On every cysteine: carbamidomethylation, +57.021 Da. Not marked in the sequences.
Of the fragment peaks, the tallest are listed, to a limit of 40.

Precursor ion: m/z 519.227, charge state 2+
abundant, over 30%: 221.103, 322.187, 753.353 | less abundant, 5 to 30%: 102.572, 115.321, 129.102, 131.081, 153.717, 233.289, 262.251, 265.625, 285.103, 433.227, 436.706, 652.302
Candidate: M[+15.9949]HTSQDFR [0.90]
Theoretical neutral mass: 1036.4396 Da
Bond coverage: 3 of 7
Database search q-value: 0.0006
Source protein: Protein CEBPZOS (CEBPZOS, A8MTT3)
Taxon: Homo sapiens
Neutral mass: 1036.439 Da
Order not shown by the fragments: M1-H2, S4-D6, F7-R8
Peak labels: 322.187: y2, 652.302: y5, 753.353: y6, 285.103: b2, 436.706: y7-H2O^2+, 221.103: b2-CH4SO

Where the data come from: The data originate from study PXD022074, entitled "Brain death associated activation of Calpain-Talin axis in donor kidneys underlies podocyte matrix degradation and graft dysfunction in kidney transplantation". Organism(s): Homo sapiens. Experimental condition: run type: fraction series; material: kidney cortex biopsy, pooled; fraction: gel slice 24. For digestion, trypsin was used. Analysis was carried out on Q Exactive HF.